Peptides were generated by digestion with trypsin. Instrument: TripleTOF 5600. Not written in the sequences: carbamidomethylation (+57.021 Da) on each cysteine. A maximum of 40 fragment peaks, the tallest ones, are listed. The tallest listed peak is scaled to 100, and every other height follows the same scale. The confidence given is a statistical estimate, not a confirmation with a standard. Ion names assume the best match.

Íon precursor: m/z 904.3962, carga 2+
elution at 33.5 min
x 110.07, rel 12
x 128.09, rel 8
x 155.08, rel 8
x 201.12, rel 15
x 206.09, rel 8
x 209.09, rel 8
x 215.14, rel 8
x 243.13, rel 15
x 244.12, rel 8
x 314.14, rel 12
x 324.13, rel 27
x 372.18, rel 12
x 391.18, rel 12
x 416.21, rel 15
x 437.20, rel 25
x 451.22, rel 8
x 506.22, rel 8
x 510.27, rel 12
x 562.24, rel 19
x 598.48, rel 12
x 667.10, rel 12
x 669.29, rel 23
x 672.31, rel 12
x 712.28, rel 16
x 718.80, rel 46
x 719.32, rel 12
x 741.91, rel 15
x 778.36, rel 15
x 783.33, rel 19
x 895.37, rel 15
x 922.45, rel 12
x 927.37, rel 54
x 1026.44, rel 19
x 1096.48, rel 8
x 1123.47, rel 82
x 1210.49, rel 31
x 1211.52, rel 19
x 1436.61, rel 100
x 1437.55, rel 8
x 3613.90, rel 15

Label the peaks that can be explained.
* 712.28 = y5
* 927.37 = y7 +SQ
* 1026.44 = y8 +V
* 1123.47 = y9 +P
* 562.24 = y9²⁺
* 1210.49 = y10 +S
* 1436.61 = y12 +PE
* 718.80 = y12²⁺
* 783.33 = y13²⁺ +E
* 243.13 = b2 +EL
* 372.18 = b3 +E
* 451.22 = b4-H2O
* 215.14 = a2

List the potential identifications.
- ELEPESPVSQCDFDR: confident